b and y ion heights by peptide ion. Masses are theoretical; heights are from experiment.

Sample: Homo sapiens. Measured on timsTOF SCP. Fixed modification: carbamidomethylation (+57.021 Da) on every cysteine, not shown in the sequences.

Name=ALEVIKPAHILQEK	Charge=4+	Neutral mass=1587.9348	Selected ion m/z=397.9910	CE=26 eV
# m/z	intensità	assegnazione
314.171	0.43	b(3)
384.224	0.91	y(6)++
404.214	0.59	y(3)
468.269	0.91	y(8)++
480.287	1.00	b(9)++
517.298	0.50	y(4)
630.382	0.53	y(5)
767.441	0.44	y(6)
838.478	0.56	y(7)
935.531	0.91	y(8)

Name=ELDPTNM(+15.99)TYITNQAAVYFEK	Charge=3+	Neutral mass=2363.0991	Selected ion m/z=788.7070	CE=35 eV
# m/z	intensità	assegnazione
358.161	0.54	b(3)
423.224	0.78	y(3)
478.248	0.87	y(8)++
535.269	0.90	y(9)++
556.261	0.39	b(5)
585.793	0.59	y(10)++
586.287	0.55	y(4)
642.335	1.00	y(11)++
670.304	0.53	b(6)
685.356	0.29	y(5)
756.393	0.74	y(6)
827.430	0.52	y(7)
847.908	0.26	y(14)++
918.387	0.49	b(8)
955.488	0.40	y(8)
1069.531	0.33	y(9)
1081.451	0.40	b(9)
1194.535	0.25	b(10)
1295.582	0.48	b(11)

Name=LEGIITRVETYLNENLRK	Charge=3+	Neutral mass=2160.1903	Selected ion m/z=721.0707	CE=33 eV
# m/z	intensità	assegnazione
243.134	0.34	b(2)
413.239	0.78	b(4)
416.298	1.00	y(3)
526.324	0.08	b(5)
530.341	0.65	y(4)
659.383	0.80	y(5)
773.426	0.90	y(6)
816.436	0.49	b(14)++
874.986	0.77	y(14)++
960.039	0.62	y(16)++
1008.050	0.41	b(17)++

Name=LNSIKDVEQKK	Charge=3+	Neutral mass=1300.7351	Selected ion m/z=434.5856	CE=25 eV
# m/z	intensità	assegnazione
437.753	0.80	y(7)++
494.295	0.49	y(8)++
514.275	0.42	b(9)++
532.309	0.33	y(4)
537.811	0.78	y(9)++
578.322	0.55	b(10)++
594.833	1.00	y(10)++
631.377	0.59	y(5)
671.372	0.44	b(6)
746.404	0.28	y(6)
874.499	0.27	y(7)